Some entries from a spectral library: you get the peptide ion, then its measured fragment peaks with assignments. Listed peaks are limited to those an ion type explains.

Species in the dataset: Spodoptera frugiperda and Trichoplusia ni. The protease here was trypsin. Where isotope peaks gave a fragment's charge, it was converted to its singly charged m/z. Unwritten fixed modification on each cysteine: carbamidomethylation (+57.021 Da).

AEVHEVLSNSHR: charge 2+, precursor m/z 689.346
941.474|10000 [y8]
1078.537|9424 [y9]
812.438|6857 [y7]
713.372|6461 [y6]
589.305|2229 [y10 2+]
600.287|2117 [y5]
437.217|2054 [b4]
175.118|1940 [y1]
201.086|1783 [b2]
566.260|1642 [b5]
665.320|1546 [b6]
680.330|1487 [prec-H2O 2+]
Estimated probability: 99%

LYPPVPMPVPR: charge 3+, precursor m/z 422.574
249.160|10000 [a2]
468.294|6503 [y4]
136.076|4172 [immonium Y]
294.182|3007 [int. PPV]
696.392|2764 [y6]
277.155|2716 [b2]
169.134|1600 [int. PV-CO]
272.171|1505 [y2]
255.146|1103 [y2-NH3]
892.510|1015 [y8]
197.129|803 [int. PV]
570.329|610 [b5]
201.105|381 [int. PM-CO]
599.334|350 [y5]
175.120|323 [y1]
471.261|309 [b4]
229.100|276 [int. PM]
195.114|222 [int. PP]
371.238|218 [y3]
234.651|175 [y4 2+]
Estimated probability: 99%